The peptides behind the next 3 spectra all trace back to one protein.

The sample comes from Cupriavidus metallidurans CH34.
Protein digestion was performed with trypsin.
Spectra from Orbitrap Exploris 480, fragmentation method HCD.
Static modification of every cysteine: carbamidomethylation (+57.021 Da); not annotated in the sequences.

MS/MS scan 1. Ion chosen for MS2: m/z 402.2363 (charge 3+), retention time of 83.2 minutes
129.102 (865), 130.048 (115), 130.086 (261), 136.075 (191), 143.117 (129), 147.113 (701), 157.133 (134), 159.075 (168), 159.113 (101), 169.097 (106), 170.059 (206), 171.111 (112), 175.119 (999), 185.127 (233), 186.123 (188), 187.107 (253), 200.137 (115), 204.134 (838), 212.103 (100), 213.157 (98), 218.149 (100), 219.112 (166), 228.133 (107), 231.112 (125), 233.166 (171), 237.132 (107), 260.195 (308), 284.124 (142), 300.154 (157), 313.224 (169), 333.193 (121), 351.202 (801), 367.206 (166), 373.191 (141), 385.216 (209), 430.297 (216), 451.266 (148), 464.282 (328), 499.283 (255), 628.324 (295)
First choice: KALADELLFGK - 99%
Peak identities:
129.102 865 y1-H2O
130.048 115 ?
130.086 261 y1-NH3
136.075 191 ?
143.117 129 ?
147.113 701 y1
157.133 134 ?
159.075 168 ?
159.113 101 ?
169.097 106 ?
170.059 206 ?
171.111 112 ?
175.119 999 ?
185.127 233 ?
186.123 188 y2-H2O
187.107 253 y2-NH3
200.137 115 b2
204.134 838 y2
212.103 100 ?
213.157 98 ?
218.149 100 ?
219.112 166 ?
228.133 107 ?
231.112 125 ?
233.166 171 ?
237.132 107 ?
260.195 308 ?
284.124 142 ?
300.154 157 int(LAD)
313.224 169 b3
333.193 121 y3-H2O
351.202 801 y3
367.206 166 ?
373.191 141 ?
385.216 209 ?
430.297 216 ?
451.266 148 ?
464.282 328 y4
499.283 255 b5
628.324 295 b6

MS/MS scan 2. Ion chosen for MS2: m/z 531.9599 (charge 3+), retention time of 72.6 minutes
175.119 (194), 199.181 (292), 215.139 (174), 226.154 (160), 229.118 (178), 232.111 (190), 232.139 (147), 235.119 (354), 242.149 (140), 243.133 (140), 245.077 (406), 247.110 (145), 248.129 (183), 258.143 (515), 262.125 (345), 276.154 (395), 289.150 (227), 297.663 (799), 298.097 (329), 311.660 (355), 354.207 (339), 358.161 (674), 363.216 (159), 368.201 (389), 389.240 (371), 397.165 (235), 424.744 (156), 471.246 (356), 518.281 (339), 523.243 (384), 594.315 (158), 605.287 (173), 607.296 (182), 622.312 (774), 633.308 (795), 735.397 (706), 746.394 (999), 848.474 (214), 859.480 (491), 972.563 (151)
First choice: KPHCVLLLDEIEK - 99%
Peak identities:
175.119 194 ?
199.181 292 ?
215.139 174 int(EI-CO)
226.154 160 b2
229.118 178 int(LD)
232.111 190 ?
232.139 147 ?
235.119 354 int(PH)
242.149 140 ?
243.133 140 int(EI)
245.077 406 int(DE)
247.110 145 ?
248.129 183 ?
258.143 515 y2-H2O
262.125 345 b4(2+)
276.154 395 y2
289.150 227 ?
297.663 799 ?
298.097 329 int(HC)
311.660 355 b5(2+)
354.207 339 ?
358.161 674 int(LDE)
363.216 159 b3
368.201 389 b6(2+)
389.240 371 y3
397.165 235 int(HCV)
424.744 156 b7(2+)
471.246 356 int(LLDE)
518.281 339 y4
523.243 384 b4
594.315 158 b10-H2O(2+)
605.287 173 b5-NH3
607.296 182 ?
622.312 774 b5
633.308 795 y5
735.397 706 b6
746.394 999 y6
848.474 214 b7
859.480 491 y7
972.563 151 y8

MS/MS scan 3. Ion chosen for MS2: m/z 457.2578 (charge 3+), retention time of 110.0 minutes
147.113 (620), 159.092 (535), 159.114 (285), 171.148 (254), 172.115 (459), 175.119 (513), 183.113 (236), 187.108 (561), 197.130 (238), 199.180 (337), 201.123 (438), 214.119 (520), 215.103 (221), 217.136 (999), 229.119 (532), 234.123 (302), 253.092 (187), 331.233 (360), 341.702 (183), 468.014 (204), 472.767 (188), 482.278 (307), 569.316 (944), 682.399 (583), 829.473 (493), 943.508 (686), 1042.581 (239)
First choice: LDVVNFISHGIR - 99%
Peak identities:
147.113 620 ?
159.092 535 ?
159.114 285 ?
171.148 254 ?
172.115 459 ?
175.119 513 y1
183.113 236 ?
187.108 561 int(DV-CO)
197.130 238 ?
199.180 337 ?
201.123 438 a2
214.119 520 int(VN)
215.103 221 int(DV)
217.136 999 ?
229.119 532 b2
234.123 302 ?
253.092 187 ?
331.233 360 ?
341.702 183 y6(2+)
468.014 204 ?
472.767 188 ?
482.278 307 y4
569.316 944 y5
682.399 583 y6
829.473 493 y7
943.508 686 y8
1042.581 239 y9

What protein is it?
ATPase and specificity subunit of ClpA-ClpP ATP-dependent serine protease, chaperone activity (clpA, Q1LJB1).

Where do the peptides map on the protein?
LDVVNFISHGIR (133-144), KPHCVLLLDEIEK (557-569), KALADELLFGK (715-725).

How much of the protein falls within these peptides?
Covered: 36 of 765 residues = 5%.